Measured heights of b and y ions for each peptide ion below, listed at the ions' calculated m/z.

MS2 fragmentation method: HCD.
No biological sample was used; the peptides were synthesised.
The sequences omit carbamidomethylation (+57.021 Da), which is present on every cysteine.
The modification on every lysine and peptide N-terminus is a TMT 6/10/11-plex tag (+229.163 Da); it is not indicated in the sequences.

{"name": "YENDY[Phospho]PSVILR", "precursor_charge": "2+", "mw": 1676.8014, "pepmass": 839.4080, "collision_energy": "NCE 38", "msms": [[175.119,910,"y1"],[288.203,300,"y2"],[393.234,410,"b1"],[401.287,340,"y3"],[500.355,90,"y4"],[522.276,330,"b2"],[587.388,40,"y5"],[636.319,150,"b3"],[684.440,290,"y6"],[751.346,1000,"b4"],[927.470,540,"y7"],[994.376,440,"b5"],[1042.497,70,"y8"],[1091.428,30,"b6"],[1156.540,120,"y9"],[1178.460,80,"b7"],[1277.529,80,"b8"],[1285.582,40,"y10"],[1390.613,70,"b9"],[1503.697,110,"b10"]]}

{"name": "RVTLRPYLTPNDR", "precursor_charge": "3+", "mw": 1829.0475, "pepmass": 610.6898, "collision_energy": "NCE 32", "msms": [[175.119,1000,"y1"],[251.124,20,"y4 2+"],[290.146,30,"y2"],[386.271,80,"b1"],[428.290,440,"b5 2+"],[488.248,60,"y8 2+"],[501.242,120,"y4"],[602.289,100,"y5"],[614.890,40,"b8 2+"],[665.414,120,"b9 2+"],[673.365,30,"y11 2+"],[699.471,20,"b4"],[715.373,70,"y6"],[722.899,150,"y12 2+"],[770.962,90,"b11 2+"],[828.475,670,"b12 2+"],[878.437,30,"y7"],[975.489,250,"y8"]]}

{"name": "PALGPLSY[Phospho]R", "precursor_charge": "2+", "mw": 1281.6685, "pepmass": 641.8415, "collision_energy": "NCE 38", "msms": [[175.119,640,"y1"],[327.223,50,"b1"],[398.260,1000,"b2"],[418.149,100,"y2"],[505.181,130,"y3"],[511.344,720,"b3"],[568.366,860,"b4"],[618.265,30,"y4"],[665.418,60,"b5"],[715.317,310,"y5"],[772.339,740,"y6"],[778.502,340,"b6"],[865.534,230,"b7"],[885.423,350,"y7"],[956.460,210,"y8"]]}

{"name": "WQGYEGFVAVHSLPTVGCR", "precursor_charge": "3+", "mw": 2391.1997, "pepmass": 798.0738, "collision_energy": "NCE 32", "msms": [[175.119,100,"y1"],[392.171,50,"y3"],[416.250,60,"b1"],[513.761,500,"y9 2+"],[544.308,60,"b2"],[563.295,80,"y10 2+"],[601.330,80,"b3"],[689.340,1000,"y6"],[752.383,280,"b11 2+"],[764.393,110,"b4"],[795.899,330,"b12 2+"],[802.424,300,"y7"],[852.441,110,"b13 2+"],[889.456,860,"y8"],[893.435,120,"b5"],[950.457,370,"b6"],[1026.515,570,"y9"],[1097.525,320,"b7"],[1125.583,140,"y10"],[1196.620,240,"y11"],[1267.631,220,"b9"],[1366.699,250,"b10"]]}

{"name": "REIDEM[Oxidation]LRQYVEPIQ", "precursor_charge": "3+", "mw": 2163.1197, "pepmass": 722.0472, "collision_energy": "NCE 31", "msms": [[147.076,670,"y1"],[260.160,70,"y2"],[357.213,250,"y3"],[372.216,130,"b4 2+"],[436.737,20,"b5 2+"],[486.256,20,"y4"],[510.255,10,"b6 2+"],[644.848,20,"b8 2+"],[708.877,20,"b9 2+"],[743.425,90,"b4"],[790.409,50,"b10 2+"],[839.943,170,"b11 2+"],[872.468,420,"b5"],[904.464,1000,"b12 2+"],[952.991,70,"b13 2+"],[1009.533,370,"b14 2+"],[1421.709,10,"y11"]]}

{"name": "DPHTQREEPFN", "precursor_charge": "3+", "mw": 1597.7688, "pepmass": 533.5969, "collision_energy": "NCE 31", "msms": [[133.061,140,"y1"],[280.129,20,"y2"],[290.158,30,"b3 2+"],[340.682,10,"b4 2+"],[345.197,1000,"b1"],[377.182,60,"y3"],[442.250,10,"b2"],[547.283,10,"b7 2+"],[579.270,40,"y9 2+"],[611.804,100,"b8 2+"],[627.797,200,"y10 2+"],[660.331,30,"b9 2+"],[733.865,90,"b10 2+"],[1020.474,30,"y8"]]}

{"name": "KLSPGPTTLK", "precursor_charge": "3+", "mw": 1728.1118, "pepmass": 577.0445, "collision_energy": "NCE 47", "msms": [[294.218,610,"b1 2+"],[350.760,360,"b2 2+"],[376.276,1000,"y1"],[394.276,760,"b3 2+"],[442.802,20,"b4 2+"],[471.313,360,"b5 2+"],[489.360,460,"y2"],[519.839,20,"b6 2+"],[570.363,110,"b7 2+"],[571.853,20,"y9 2+"],[587.428,550,"b1"],[590.407,400,"y3"],[620.887,30,"b8 2+"],[691.455,250,"y4"],[700.512,170,"b2"],[787.544,220,"b3"],[788.508,210,"y5"],[845.529,170,"y6"],[941.618,100,"b5"],[942.582,200,"y7"],[1029.614,40,"y8"],[1142.698,20,"y9"]]}

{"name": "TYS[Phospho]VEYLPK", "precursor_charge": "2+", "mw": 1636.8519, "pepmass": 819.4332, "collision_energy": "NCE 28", "msms": [[331.218,160,"b1"],[376.276,90,"y1"],[473.328,1000,"y2"],[494.281,140,"b2"],[586.413,170,"y3"],[749.476,160,"y4"],[878.518,130,"y5"],[889.391,80,"b5"],[977.587,130,"y6"],[1052.454,70,"b6"],[1165.538,120,"b7"]]}

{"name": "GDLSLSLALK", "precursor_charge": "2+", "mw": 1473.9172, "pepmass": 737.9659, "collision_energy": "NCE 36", "msms": [[376.276,1000,"y1"],[402.219,923,"b2"],[489.360,410,"y2"],[515.303,308,"b3"],[560.397,513,"y3"],[602.335,487,"b4"],[673.481,231,"y4"],[715.419,308,"b5"],[760.513,487,"y5"],[802.451,385,"b6"],[873.597,103,"y6"],[915.535,308,"b7"],[960.629,308,"y7"],[986.572,718,"b8"],[1073.713,436,"y8"],[1099.656,385,"b9"]]}